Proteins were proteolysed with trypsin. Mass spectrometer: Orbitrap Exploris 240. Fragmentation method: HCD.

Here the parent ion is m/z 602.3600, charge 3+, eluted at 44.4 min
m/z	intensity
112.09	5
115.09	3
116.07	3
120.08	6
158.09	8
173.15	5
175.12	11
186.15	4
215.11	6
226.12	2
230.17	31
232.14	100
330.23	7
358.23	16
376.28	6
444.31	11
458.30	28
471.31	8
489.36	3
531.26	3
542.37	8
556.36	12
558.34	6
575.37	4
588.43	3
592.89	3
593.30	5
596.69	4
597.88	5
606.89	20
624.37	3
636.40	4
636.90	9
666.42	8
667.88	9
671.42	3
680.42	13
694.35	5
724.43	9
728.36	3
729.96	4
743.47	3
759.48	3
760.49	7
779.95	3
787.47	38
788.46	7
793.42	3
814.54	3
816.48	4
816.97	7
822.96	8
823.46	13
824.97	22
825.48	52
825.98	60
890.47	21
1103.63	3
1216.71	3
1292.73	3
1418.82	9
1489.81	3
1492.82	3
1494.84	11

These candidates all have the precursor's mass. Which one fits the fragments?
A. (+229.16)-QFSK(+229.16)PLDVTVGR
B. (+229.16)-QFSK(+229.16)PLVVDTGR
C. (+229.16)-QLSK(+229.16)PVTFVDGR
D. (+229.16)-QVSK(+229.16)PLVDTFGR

C.

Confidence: 99%
Fragment annotation:
imm R-NH3 112.09
imm F 120.08
y1-NH3 158.09
y1 175.12
y2-NH3 215.11
tag ion 230.17
y2 232.14
a1 330.23
b1 358.23
b4++ 458.30
b2 471.31
b6++ 556.36
b3 558.34
y5 593.30
parent-NH3+++ 596.69
b7-H2O++ 597.88
b7++ 606.89
y9++ 624.37
y10++ 667.88
b8-H2O++ 671.42
b8++ 680.42
y6 694.35
y11++ 724.43
b9++ 729.96
b10++ 787.47
y7 793.42
y8 890.47